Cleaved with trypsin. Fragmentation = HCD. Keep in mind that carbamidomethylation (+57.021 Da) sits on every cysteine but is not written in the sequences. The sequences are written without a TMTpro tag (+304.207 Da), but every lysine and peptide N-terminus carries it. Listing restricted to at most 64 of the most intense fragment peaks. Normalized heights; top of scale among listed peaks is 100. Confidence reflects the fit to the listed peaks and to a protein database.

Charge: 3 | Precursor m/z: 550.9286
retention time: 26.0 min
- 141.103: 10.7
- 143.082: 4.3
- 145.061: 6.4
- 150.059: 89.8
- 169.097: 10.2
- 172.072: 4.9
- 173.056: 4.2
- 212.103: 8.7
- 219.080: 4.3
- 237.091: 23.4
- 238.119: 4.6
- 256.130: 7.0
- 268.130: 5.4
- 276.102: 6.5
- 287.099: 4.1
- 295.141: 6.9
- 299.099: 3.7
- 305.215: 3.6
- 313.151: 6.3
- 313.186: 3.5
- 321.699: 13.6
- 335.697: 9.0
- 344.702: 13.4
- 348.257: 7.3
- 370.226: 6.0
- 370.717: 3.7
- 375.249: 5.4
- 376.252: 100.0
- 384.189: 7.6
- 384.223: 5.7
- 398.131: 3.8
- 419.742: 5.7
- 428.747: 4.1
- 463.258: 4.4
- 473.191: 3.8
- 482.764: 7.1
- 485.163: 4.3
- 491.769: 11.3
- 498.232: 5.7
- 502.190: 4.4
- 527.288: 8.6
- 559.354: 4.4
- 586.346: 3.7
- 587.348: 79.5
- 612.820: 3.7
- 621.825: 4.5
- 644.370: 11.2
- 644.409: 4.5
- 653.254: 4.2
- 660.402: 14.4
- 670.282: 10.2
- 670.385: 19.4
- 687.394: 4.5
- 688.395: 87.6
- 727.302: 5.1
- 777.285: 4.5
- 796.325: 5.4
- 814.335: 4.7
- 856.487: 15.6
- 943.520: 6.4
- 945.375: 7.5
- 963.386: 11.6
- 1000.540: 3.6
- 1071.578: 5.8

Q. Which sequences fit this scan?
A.
1. APNTPASGANGDGSM, probability 99%

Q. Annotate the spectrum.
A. 141.10 [internal PA-CO]; 145.06 [internal SG]; 150.06 [y1]; 169.10 [internal PA]; 172.07 [internal NG]; 173.06 [internal GD]; 212.10 [internal PN]; 219.08 [y2-H2O]; 237.09 [y2]; 238.12 [internal PAS-H2O]; 256.13 [internal PAS]; 276.10 [y3-H2O]; 287.10 [internal NGD]; 295.14 [internal PNT-H2O]; 305.22 [whole tag]; 313.15 [internal PNT]; 348.26 [a1]; 376.25 [b1]; 384.19 [internal NTPA]; 498.23 [internal PASGAN]; 559.35 [a3]; 587.35 [b3]; 660.40 [a4]; 670.39 [b4-H2O]; 688.40 [b4]; 777.29 [y9-H2O]; 856.49 [b6]; 943.52 [b7]; 945.38 [y11-H2O]; 963.39 [y11]; 1000.54 [b8]; 1071.58 [b9]